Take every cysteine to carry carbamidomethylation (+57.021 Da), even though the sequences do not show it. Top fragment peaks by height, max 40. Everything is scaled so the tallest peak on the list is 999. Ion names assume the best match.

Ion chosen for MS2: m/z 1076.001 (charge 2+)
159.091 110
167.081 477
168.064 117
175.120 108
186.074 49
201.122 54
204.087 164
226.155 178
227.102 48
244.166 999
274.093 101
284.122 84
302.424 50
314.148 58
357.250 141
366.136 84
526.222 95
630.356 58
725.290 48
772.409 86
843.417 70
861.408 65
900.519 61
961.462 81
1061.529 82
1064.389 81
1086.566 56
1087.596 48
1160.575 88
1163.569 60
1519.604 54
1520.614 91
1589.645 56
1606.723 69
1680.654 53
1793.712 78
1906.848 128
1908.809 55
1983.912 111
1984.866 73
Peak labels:
ion	m/z
y2 +PK	244.166
y3 +L	357.250
y5 +CL	630.356
y8 +KAA	900.519
y2-H2O	226.155
Best hit: [Delta:H(2)C(2)]-AAFTECCQAADKAACLLPK - 30%

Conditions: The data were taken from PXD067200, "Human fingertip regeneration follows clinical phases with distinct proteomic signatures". The sample under study is from Homo sapiens. Sample conditions: material: wound fluid; clinical group: fingertip amputation wound; treatment: silicone finger cap. Protein cleavage by trypsin. Spectra were acquired on Q Exactive HF.